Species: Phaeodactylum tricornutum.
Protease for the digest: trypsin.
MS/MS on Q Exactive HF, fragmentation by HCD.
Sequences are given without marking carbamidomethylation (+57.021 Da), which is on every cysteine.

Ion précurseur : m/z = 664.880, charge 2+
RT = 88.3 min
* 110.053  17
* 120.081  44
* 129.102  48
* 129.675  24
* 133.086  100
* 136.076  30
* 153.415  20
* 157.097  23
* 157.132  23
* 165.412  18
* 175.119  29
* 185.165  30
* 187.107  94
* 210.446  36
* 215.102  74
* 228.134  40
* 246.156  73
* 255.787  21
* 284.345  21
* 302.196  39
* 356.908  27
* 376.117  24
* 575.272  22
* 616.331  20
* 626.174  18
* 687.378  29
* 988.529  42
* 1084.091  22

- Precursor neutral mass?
  Result 1327.745 Da; calc: (m/z − 1.00728) × 2.

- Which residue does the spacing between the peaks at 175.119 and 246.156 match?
  Taking the difference yields 71.037, in agreement with alanine (A), residue mass 71.037.

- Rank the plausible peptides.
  {"GVAISTLAAALDAR": "99%"}

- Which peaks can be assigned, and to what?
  {"a2": 129.10, "b2": 157.10, "y1": 175.12, "b3": 228.13, "y2": 246.16, "y7": 687.38, "y10": 988.53}

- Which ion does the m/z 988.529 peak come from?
  The identity of the m/z 988.529 peak is y10: the last 10 residues (STLAAALDAR), charge 1+.